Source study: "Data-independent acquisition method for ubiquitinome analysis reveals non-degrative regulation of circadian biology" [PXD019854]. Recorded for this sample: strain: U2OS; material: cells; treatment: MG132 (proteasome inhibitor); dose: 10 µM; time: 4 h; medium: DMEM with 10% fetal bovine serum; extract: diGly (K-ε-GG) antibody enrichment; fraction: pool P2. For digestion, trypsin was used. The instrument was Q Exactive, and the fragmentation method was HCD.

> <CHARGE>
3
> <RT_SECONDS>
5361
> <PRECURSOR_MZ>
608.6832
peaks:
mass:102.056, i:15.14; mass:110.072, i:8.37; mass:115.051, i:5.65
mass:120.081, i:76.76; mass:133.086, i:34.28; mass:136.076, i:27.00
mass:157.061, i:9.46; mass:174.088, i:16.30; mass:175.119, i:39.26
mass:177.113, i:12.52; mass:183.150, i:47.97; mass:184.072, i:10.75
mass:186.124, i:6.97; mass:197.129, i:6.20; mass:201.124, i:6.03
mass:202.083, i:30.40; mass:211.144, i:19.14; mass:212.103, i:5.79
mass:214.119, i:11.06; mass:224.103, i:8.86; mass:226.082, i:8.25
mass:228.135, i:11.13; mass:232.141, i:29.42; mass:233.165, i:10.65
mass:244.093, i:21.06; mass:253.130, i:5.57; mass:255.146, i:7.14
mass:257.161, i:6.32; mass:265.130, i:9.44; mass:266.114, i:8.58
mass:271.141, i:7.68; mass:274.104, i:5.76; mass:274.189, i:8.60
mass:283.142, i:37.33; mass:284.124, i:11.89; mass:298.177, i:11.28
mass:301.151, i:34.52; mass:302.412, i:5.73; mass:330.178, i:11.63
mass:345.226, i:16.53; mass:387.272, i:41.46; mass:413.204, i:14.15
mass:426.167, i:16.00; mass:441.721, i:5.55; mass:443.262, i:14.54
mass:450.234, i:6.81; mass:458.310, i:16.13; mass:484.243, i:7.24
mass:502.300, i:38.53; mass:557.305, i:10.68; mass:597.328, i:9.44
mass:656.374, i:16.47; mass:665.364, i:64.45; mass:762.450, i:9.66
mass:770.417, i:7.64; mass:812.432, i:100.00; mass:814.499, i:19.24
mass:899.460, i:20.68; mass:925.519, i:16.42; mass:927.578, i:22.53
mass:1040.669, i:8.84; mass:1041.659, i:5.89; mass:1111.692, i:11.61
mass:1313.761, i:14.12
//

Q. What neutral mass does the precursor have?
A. 1823.028 Da [(m/z − 1.00728) × 3].

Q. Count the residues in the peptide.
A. It contains 16 residues.

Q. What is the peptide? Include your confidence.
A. NSVPLSDALLNK(+114.04)LIGR
Chance of being right: 0.99

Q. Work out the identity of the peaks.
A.
- 175.12: y1 +R
- 232.14: y2 +G
- 345.23: y3 +I
- 458.31: y4 +L
- 814.50: y6 +NK(+114.04)
- 927.58: y7 +L
- 1040.67: y8 +L
- 1111.69: y9 +A
- 1313.76: y11 +SD
- 762.45: y13^2 +PL
- 202.08: b2 +NS
- 301.15: b3 +V
- 184.07: b2-H2O
- 283.14: b3-H2O
- 284.12: b3-NH3
- 174.09: a2
- 274.10: internal-SDA
- 298.18: internal-PLS
- 413.20: internal-PLSD
- 484.24: internal-PLSDA
- 597.33: internal-PLSDAL

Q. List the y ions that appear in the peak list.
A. y1, y2, y3, y4, y6, y7, y8, y9, y11 and y13.